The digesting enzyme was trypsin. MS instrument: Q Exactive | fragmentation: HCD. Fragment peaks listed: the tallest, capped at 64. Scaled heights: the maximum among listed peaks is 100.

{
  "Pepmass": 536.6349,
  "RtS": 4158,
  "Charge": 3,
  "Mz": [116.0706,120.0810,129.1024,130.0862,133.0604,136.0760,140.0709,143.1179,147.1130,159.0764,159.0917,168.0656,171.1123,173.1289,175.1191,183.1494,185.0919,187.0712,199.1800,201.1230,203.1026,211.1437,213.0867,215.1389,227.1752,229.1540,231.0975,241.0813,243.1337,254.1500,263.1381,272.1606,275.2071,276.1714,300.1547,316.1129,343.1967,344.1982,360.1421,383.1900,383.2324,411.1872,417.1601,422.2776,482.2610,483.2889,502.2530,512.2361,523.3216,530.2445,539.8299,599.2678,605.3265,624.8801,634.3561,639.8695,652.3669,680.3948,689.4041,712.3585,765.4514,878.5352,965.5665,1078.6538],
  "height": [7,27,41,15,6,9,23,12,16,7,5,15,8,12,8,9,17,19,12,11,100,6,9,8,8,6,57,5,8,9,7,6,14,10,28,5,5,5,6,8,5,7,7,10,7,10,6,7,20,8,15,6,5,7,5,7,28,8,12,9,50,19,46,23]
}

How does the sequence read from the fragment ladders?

At charge 3+, a precursor m/z of 536.6349 gives a neutral mass of 1606.883 Da.

y-ion ladder, read starting at the C-terminus, from H2O plus a proton (19.018):
y1 147.1130: +128.0952 = K
y2 275.2071: +128.0941 = K
y3 422.2776: +147.0705 = F
y4 523.3216: +101.0440 = T
y5 652.3669: +129.0453 = E
y6 765.4514: +113.0845 = L/I
y7 878.5352: +113.0838 = L/I
y8 965.5665: +87.0313 = S
y9 1078.6538: +113.0873 = L/I
From the last y ion to the whole peptide (MH+): 529.24 = an unresolved gap

b series, N-terminal residue first, counted from a proton (1.007):
b2 231.0975: +230.0902 = perhaps E + T, or M + V (order unknown)
b3 360.1421: +129.0446 = E
b4 417.1601: +57.0180 = G
b5 530.2445: +113.0844 = L/I

Result: [230.0902 Da]EGLLSLLETFKK, incomplete where a mass is shown. Each L may be isoleucine.

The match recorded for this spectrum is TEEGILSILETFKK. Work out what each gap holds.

TE weighs 230.090, for the gap of 230.0902.
Calculated mass 1606.882 Da; observed 1606.883 Da.

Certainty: high
Assignments: Imm-F 120.0810, y1-H2O+ 129.1024, y1-NH3+ 130.0862, int GI-CO 143.1179, y1+ 147.1130, int EG-CO 159.0764, int GI 171.1123, int LS-CO 173.1289, int EG 187.0712, int IL-CO 199.1800, int LS 201.1230, a2+ 203.1026, b2-H2O+ 213.0867, int LE-CO 215.1389, int IL 227.1752, b2+ 231.0975, int LE 243.1337, y2+ 275.2071, int FK 276.1714, int EGI 300.1547, int EEG 316.1129, b3+ 360.1421, y6++ 383.2324, b4+ 417.1601, y3+ 422.2776, y8++ 483.2889, a5+ 502.2530, b5-H2O+ 512.2361, y4+ 523.3216, b5+ 530.2445, y9++ 539.8299, y11++ 624.8801, y5-H2O+ 634.3561, y5+ 652.3669, y12-H2O++ 680.3948, y12++ 689.4041, b7-H2O+ 712.3585, y6+ 765.4514, y7+ 878.5352, y8+ 965.5665, y9+ 1078.6538